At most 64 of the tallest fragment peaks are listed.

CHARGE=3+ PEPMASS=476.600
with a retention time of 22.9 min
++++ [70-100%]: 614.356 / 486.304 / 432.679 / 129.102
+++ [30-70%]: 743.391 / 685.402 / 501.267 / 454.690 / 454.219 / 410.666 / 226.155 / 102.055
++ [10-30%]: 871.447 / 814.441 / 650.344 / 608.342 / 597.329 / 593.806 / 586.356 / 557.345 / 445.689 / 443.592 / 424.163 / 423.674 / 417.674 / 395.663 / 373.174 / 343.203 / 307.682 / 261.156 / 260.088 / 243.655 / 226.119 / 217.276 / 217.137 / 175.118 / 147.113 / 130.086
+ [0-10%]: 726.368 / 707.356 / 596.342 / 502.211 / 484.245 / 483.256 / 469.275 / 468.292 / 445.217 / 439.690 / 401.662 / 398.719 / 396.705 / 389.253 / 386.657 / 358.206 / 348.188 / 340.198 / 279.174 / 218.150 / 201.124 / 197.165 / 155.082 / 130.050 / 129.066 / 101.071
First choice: KLSGDLEAGAPKNK
Conf.: 0.99
Formula: C61H106N18O21 | Monoisotopic mass: 1426.7780 Da | Matched intensity: 66% | Bonds covered: 11 of 13 | Protein: Treacle protein (Tcof1, O08784) | Location: 1189-1202 | Neutral mass: 1426.778 Da
Marked peaks: y1-H2O 129.102 | b6 614.356 | y4 486.304 | y7 685.402 | b5 501.267 | PK internal 226.155 | b7 743.391 | imm E 102.055 | y2 261.156 | y4++ 243.655 | y12++ 593.806 | y7++ 343.203 | SGD internal 260.088 | b8 814.441 | y1 147.113 | b9 871.447 | y1-NH3 130.086 | y13++ 650.344 | b6++ 307.682 | b6-NH3 597.329 | LSGD internal 373.174 | GAP internal 226.119 | y5 557.345 | a6 586.356 | y4-NH3 469.275 | PKN internal 340.198 | AG internal 129.066 | y5++ 279.174 | b5-H2O 483.256 | b7-NH3 726.368 | b8-H2O++ 398.719 | b5-NH3 484.245 | y3 389.253 | b6-H2O 596.342 | y4-H2O 468.292 | AG-CO internal 101.071 | LS internal 201.124

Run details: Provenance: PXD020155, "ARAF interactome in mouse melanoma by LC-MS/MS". Sample origin: Mus musculus. The sample: strain: NRAS-mutated mouse melanoma cells; material: cultured melanoma cells; medium: HAM F-12 with 10% fetal bovine serum; extract: anti-ARAF immunoprecipitation, on-bead tryptic digest. Digestion: trypsin. Recorded with HCD fragmentation (instrument: Q Exactive HF-X).